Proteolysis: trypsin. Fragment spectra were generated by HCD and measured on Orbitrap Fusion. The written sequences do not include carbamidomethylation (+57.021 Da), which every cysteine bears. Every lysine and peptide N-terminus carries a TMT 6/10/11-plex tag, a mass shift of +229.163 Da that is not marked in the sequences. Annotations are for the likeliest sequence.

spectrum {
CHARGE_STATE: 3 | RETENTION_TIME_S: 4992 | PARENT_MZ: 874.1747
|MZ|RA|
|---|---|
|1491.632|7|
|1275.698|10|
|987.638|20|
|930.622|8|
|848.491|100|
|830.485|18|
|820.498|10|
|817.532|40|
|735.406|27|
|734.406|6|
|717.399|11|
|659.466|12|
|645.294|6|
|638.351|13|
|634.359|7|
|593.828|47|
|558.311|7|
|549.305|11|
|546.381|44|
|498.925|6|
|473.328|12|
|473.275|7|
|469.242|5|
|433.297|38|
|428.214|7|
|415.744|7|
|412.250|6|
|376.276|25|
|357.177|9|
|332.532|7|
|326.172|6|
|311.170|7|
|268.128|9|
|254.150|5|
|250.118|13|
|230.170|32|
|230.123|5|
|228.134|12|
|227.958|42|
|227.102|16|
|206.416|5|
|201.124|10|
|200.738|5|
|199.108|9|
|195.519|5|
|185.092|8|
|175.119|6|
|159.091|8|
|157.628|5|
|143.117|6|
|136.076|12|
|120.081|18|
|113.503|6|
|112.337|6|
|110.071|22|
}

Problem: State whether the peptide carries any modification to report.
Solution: None.

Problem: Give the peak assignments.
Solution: [(185.092, "int PS"), (228.134, "int GLG"), (230.170, "cleaved tag"), (357.177, "int PSTA"), (376.276, "y1"), (428.214, "int PSTAA"), (433.297, "y2"), (546.381, "y3"), (634.359, "b4"), (659.466, "y4"), (717.399, "b5-H2O"), (735.406, "b5"), (817.532, "y6"), (820.498, "a6"), (830.485, "b6-H2O"), (848.491, "b6"), (930.622, "y7"), (987.638, "y8"), (1275.698, "b11")]

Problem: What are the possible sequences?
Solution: TTTTTLPSTAASSALGLGTIIGK
Probability correct: 0.99
Alternative assignments: n/a

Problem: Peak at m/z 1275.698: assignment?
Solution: That peak, m/z 1275.698, is b11: the first 11 residues (TTTTTLPSTAA), charge 1+.